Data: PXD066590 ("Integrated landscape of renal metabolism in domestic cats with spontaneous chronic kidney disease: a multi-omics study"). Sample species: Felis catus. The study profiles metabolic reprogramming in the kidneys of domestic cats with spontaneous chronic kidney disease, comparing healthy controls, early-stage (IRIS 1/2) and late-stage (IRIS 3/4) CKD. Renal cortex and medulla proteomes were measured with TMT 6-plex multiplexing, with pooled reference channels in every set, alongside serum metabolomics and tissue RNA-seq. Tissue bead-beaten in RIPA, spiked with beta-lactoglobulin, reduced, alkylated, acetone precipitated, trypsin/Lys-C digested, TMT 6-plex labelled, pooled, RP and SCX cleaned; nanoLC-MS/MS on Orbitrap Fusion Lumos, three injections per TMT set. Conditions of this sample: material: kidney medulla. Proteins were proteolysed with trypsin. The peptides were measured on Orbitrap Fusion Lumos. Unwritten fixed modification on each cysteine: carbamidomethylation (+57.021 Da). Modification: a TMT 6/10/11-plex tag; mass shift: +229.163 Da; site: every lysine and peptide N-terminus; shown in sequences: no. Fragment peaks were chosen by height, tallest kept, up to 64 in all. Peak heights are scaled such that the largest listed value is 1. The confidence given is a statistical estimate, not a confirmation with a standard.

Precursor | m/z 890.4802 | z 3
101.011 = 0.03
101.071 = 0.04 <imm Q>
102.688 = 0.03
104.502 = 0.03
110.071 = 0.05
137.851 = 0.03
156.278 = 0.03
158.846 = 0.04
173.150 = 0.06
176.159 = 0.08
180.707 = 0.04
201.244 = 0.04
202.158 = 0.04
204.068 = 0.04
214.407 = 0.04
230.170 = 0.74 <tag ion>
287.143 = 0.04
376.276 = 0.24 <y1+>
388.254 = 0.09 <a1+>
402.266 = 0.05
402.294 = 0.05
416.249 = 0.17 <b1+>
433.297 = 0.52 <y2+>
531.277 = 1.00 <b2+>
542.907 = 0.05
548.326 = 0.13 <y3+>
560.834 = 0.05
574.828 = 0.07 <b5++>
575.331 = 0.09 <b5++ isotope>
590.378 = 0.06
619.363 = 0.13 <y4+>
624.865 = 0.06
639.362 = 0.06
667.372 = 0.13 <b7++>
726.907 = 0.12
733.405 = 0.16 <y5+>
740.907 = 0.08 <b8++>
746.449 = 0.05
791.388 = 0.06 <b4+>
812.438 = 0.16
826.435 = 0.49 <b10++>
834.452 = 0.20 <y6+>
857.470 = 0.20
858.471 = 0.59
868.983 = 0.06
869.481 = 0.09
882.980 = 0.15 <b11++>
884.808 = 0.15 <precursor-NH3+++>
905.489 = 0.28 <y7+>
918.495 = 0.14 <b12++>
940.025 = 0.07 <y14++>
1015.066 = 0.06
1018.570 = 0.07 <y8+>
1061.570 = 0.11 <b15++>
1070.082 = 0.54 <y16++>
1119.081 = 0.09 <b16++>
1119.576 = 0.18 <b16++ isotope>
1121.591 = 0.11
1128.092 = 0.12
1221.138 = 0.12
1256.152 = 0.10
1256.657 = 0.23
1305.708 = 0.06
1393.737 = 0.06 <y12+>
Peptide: WDPYKQGFGNIATNADGK
Estimated confidence: almost certain
Formula: C113[13C]12H188N27[15N]3O34 | Calculated monoisotopic mass: 2668.4218 Da | Mass error: -1.1 ppm | Intensity explained: 67% | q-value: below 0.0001 | Protein: Fibrinogen beta chain (FGB, A0ABI7Z0Z5) | Location: 336-353 | Measured neutral mass: 2668.419 Da